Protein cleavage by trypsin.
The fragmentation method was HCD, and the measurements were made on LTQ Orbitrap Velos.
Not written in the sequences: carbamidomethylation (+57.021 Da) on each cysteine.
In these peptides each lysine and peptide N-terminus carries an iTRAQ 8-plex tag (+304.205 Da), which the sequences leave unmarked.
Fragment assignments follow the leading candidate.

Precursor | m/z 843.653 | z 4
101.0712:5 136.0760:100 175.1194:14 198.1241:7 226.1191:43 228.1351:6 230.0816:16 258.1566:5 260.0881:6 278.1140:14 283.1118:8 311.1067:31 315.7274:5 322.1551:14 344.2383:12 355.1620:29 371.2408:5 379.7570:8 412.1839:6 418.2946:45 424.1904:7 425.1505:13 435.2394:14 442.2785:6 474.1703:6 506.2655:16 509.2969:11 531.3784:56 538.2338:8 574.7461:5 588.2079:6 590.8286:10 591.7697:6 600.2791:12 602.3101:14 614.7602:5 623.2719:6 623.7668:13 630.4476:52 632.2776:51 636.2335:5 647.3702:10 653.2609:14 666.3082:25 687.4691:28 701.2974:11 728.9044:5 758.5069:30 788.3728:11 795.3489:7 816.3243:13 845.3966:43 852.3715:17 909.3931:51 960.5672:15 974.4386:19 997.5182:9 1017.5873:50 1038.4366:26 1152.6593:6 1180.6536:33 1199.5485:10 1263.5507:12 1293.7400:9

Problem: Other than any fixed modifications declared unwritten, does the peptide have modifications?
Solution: Yes, modified as follows: oxidation on M12 and oxidation on M26.

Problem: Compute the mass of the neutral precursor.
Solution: Take the m/z, subtract 1.00728, multiply what remains by 4, and you get 3370.583 Da.

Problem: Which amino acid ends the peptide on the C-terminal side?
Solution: Arginine (R).

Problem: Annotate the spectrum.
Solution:
- y1 +R, 175.1194
- y2 +M[Oxidation], 322.1551
- y3 +L, 435.2394
- y5 +CA, 666.3082
- y6 +E, 795.3489
- y7 +G, 852.3715
- y8 +G, 909.3931
- y9 +E, 1038.4366
- y11 +PQ, 1263.5507
- y11²⁺, 632.2776
- b1 +L, 418.2946
- b2 +L, 531.3784
- b3 +V, 630.4476
- b4 +G, 687.4691
- b5 +A, 758.5069
- b7 +SD, 960.5672
- b8 +G, 1017.5873
- b9 +Y, 1180.6536
- b10 +L, 1293.7400
- y2-CH4SO, 258.1566
- y3-CH4SO, 371.2408
- y4-CH4SO, 442.2785
- y5-CH4SO, 602.3101
- y7-CH4SO, 788.3728
- y8-CH4SO, 845.3966
- y9-CH4SO, 974.4386
- y10-H2O²⁺, 574.7461
- y11-CH4SO, 1199.5485
- y11-CH4SO²⁺, 600.2791
- y11-H2O²⁺, 623.2719
- y11-NH3²⁺, 623.7668
- a9, 1152.6593
- int PQ-CO, 198.1241
- int PQ, 226.1191
- int NL, 228.1351
- int SDG, 260.0881
- int YN, 278.1140
- int YM[Oxidation]-CO, 283.1118
- int YM[Oxidation], 311.1067
- int PQE, 355.1620
- int PQEG, 412.1839
- int LYM[Oxidation], 424.1904
- int M[Oxidation]YN, 425.1505
- int YM[Oxidation]Y, 474.1703
- int M[Oxidation]YNL, 538.2338
- int YM[Oxidation]YN, 588.2079
- imm Q, 101.0712
- imm Y, 136.0760

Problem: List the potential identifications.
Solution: LLVGASDGYLYM[Oxidation]YNLDPQEGGECALM[Oxidation]R
ID confidence: near certain
Other candidates: none found

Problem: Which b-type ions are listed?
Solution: b1, b2, b3, b4, b5, b7, b8, b9 and b10.